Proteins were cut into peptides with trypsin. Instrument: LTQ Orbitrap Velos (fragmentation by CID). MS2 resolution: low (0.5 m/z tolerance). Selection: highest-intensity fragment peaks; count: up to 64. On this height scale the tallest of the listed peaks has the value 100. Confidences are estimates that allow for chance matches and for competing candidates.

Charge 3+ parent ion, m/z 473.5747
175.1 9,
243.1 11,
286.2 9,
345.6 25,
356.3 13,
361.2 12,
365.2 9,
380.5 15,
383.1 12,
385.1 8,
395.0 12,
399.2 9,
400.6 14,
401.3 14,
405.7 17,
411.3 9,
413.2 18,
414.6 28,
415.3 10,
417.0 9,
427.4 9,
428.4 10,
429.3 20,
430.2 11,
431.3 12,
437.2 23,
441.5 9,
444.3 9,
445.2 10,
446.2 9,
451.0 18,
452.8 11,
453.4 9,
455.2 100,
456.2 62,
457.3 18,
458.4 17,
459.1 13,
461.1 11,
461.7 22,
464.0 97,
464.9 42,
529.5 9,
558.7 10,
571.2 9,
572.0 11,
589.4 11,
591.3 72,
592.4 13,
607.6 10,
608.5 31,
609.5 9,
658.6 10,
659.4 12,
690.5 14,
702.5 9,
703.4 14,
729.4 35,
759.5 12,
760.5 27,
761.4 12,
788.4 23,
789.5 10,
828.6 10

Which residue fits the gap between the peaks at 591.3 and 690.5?
Peak-to-peak difference 99.2; matches valine (V), residue mass 99.1.

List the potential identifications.
LKLDTSAVDDADR [confident, 99%]

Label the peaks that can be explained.
- 175.1: y1
- 361.2: y3
- 591.3: y5
- 690.5: y6
- 345.6: y6(2+)
- 589.4: y11(2+)
- 729.4: b7
- 365.2: b7(2+)
- 828.6: b8
- 592.4: y5 iso1

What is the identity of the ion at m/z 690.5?
It is y6 at m/z 690.5: the last 6 residues (VDDADR), charge 1+.

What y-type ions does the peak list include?
y1, y3, y5, y6 and y11.

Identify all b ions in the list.
b7 and b8.

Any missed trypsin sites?
Number missed: 1, directly after K2.